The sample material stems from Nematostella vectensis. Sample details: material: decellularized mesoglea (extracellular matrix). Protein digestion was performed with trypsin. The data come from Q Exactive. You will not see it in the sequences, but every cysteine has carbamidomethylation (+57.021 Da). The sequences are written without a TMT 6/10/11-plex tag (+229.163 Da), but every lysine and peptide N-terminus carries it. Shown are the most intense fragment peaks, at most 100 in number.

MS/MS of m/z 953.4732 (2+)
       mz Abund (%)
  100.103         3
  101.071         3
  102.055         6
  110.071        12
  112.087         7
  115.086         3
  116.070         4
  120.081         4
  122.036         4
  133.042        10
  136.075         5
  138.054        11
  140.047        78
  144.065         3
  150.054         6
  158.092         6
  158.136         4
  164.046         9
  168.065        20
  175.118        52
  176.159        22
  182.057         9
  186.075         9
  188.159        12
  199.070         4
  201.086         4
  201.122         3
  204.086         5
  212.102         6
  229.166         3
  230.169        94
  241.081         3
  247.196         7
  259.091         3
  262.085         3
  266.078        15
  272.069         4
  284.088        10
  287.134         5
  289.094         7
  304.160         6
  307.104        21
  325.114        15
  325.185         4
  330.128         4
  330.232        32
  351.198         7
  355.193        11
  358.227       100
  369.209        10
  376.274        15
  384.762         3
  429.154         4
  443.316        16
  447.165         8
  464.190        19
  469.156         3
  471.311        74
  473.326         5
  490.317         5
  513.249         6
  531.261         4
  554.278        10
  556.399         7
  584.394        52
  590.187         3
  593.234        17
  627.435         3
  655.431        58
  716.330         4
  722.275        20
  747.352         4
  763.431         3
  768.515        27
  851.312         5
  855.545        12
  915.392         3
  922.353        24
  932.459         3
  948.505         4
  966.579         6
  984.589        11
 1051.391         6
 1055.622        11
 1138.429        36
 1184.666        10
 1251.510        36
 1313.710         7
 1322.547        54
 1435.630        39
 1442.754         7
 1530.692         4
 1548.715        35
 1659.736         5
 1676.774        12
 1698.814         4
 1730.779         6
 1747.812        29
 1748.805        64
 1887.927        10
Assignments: 175.118 -> y1+, 304.160 -> y2+, 464.190 -> y3+, 593.234 -> y4+, 722.275 -> y5+, 851.312 -> y6+, 922.353 -> y7+, 1051.391 -> y8+, 1138.429 -> y9+, 1251.510 -> y10+, 1322.547 -> y11+, 1435.630 -> y12+, 1548.715 -> y13+, 358.227 -> b1+, 471.311 -> b2+, 584.394 -> b3+, 655.431 -> b4+, 768.515 -> b5+, 855.545 -> b6+, 984.589 -> b7+, 1055.622 -> b8+, 1184.666 -> b9+, 1313.710 -> b10+, 1442.754 -> b11+, 158.092 -> y1-NH3+, 287.134 -> y2-NH3+, 447.165 -> y3-NH3+, 1530.692 -> y13-H2O+, 966.579 -> b7-H2O+, 330.232 -> a1+, 443.316 -> a2+, 556.399 -> a3+, 627.435 -> a4+, 201.086 -> internal EA, 201.122 -> internal LS, 241.081 -> internal EE-H2O, 259.091 -> internal EE, 330.128 -> internal EAE, 101.071 -> immonium Q, 102.055 -> immonium E, 112.087 -> immonium R-NH3, 133.042 -> immonium C(cam), 230.169 -> tag ion
Suggested sequence: QLLALSEAEEECER
P(correct): 0.99
Modifications: only the fixed ones; Calculated mass: 1904.9352 Da; Precursor error: -1.8 ppm; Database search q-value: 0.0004